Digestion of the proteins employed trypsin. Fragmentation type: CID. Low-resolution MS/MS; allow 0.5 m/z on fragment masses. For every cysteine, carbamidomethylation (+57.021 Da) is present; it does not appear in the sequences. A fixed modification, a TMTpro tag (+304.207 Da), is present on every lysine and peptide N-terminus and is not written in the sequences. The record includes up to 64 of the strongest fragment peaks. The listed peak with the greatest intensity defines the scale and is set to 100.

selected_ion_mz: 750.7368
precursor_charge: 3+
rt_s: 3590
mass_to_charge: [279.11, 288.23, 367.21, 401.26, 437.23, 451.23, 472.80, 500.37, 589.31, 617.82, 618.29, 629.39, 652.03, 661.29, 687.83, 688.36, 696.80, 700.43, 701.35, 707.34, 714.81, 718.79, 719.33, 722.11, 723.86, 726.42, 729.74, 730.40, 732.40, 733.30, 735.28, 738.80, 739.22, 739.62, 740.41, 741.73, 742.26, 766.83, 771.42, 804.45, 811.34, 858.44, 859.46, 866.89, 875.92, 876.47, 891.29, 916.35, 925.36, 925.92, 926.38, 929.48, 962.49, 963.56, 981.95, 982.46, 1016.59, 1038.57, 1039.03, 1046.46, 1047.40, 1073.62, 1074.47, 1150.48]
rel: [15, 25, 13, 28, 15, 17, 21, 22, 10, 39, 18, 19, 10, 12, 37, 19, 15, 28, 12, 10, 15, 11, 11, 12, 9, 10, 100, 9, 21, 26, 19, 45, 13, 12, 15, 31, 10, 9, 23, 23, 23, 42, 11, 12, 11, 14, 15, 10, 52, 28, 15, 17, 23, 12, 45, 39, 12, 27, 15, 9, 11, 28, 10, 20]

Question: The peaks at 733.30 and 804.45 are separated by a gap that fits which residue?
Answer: Measured gap 71.15 versus residue mass 71.04: a match to alanine (A).

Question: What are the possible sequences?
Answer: QTQAASASQGSASAAEVLLR
Chance of being right: 99%

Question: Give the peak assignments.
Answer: 288.23 -> y2 | 401.26 -> y3 | 500.37 -> y4 | 629.39 -> y5 | 700.43 -> y6 | 771.42 -> y7 | 858.44 -> y8 | 929.48 -> y9 | 1016.59 -> y10 | 1073.62 -> y11 | 723.86 -> y15 2+ | 733.30 -> b4 | 804.45 -> b5 | 962.49 -> b7 | 617.82 -> b10 2+ | 661.29 -> b11 2+ | 696.80 -> b12 2+ | 740.41 -> b13 2+ | 811.34 -> b15 2+ | 875.92 -> b16 2+ | 925.36 -> b17 2+ | 981.95 -> b18 2+ | 1038.57 -> b19 2+ | 687.83 -> b12-H2O 2+ | 701.35 -> y6 isotope | 859.46 -> y8 isotope | 963.56 -> b7 isotope | 1074.47 -> y11 isotope

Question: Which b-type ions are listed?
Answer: b4, b5, b7, b10, b11, b12, b13, b15, b16, b17, b18 and b19.

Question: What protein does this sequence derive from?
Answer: BOS complex subunit NCLN (NCLN, Q969V3), residues 158 to 177.

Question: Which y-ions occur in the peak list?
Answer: y2, y3, y4, y5, y6, y7, y8, y9, y10, y11 and y15.